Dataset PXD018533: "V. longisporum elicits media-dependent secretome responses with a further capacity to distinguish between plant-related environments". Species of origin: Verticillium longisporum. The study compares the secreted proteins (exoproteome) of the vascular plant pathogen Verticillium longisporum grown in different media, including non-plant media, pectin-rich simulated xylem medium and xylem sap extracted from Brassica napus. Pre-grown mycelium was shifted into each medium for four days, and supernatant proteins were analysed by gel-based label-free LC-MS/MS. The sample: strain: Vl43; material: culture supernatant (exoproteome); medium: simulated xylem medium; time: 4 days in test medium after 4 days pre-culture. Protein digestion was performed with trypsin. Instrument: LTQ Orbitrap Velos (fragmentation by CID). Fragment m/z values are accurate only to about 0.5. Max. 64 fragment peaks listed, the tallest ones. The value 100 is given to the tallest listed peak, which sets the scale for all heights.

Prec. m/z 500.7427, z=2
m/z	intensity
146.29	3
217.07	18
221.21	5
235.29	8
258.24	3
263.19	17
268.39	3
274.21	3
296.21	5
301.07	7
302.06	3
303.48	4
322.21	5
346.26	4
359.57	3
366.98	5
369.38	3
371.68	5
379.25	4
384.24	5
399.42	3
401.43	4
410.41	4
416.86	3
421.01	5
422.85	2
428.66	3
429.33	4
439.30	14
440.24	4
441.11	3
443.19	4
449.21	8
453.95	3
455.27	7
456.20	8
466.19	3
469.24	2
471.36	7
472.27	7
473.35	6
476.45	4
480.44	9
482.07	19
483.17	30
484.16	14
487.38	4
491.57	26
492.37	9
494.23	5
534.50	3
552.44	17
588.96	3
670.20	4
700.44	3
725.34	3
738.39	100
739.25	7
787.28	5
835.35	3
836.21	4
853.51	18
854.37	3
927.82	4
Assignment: FDWIYEK - 99%
PTMs: none
Calculated monoisotopic mass: 999.4702 Da
Precursor error: +0.7 ppm
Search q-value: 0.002
Assignments: y5 (738.39) | precursor-H2O²⁺ (491.57) | y6 (853.51) | b2 (263.19) | y4 (552.44) | y3 (439.30) | b3 (449.21) | y5 iso1 (739.25) | y3 iso1 (440.24) | b5 (725.34) | y2-H2O (258.24)